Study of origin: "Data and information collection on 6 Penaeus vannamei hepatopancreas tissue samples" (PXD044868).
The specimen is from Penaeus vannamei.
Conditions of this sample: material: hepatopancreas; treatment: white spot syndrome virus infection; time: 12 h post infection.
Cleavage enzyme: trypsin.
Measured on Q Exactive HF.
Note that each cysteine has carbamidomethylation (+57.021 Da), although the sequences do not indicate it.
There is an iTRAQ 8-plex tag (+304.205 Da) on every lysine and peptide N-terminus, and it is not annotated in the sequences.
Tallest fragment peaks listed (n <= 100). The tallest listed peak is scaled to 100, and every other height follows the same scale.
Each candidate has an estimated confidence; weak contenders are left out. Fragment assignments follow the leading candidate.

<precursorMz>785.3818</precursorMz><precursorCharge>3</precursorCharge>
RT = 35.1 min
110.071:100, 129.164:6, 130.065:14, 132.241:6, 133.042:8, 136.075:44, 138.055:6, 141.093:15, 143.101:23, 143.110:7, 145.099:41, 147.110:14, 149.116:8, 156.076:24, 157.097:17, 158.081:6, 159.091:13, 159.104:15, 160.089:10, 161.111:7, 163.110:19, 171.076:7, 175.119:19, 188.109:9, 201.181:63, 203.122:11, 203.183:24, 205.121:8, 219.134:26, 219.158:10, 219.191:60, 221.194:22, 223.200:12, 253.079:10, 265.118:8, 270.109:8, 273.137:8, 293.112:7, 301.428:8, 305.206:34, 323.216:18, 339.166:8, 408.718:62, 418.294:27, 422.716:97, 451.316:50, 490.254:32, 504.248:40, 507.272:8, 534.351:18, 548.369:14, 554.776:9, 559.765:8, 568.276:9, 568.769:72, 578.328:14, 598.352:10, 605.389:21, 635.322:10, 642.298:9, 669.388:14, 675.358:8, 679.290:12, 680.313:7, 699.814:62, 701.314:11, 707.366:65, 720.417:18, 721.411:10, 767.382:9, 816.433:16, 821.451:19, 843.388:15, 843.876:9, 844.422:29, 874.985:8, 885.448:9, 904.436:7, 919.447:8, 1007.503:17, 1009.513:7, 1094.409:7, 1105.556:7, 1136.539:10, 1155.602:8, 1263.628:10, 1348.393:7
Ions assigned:
110.07,H immonium
422.72,b4^2
568.77,b6^2
707.37,b3
699.81,b8^2
451.32,y1
136.08,Y immonium
504.25,b5^2
844.42,b4
418.29,b1
605.39,y3-CH4SO
534.35,y2-CH4SO
720.42,y4-CH4SO
816.43,a4
669.39,y3
578.33,b2
1136.54,b6
598.35,y2
767.38,y4-NH3
642.30,b7^2
133.04,C(cam) immonium
265.12,internal YE-CO
559.77,b6-H2O^2
293.11,internal YE
Rank 1: LCEHYEFDATDAM(+15.99)K - 99%
PTMs: oxidation on M13
Calculated monoisotopic mass: 2353.1180 Da
Mass error: +2.4 ppm
Cleavages seen: 11 of 13
Measured neutral mass: 2353.124 Da
Order not fixed by the main ion series: A9-D11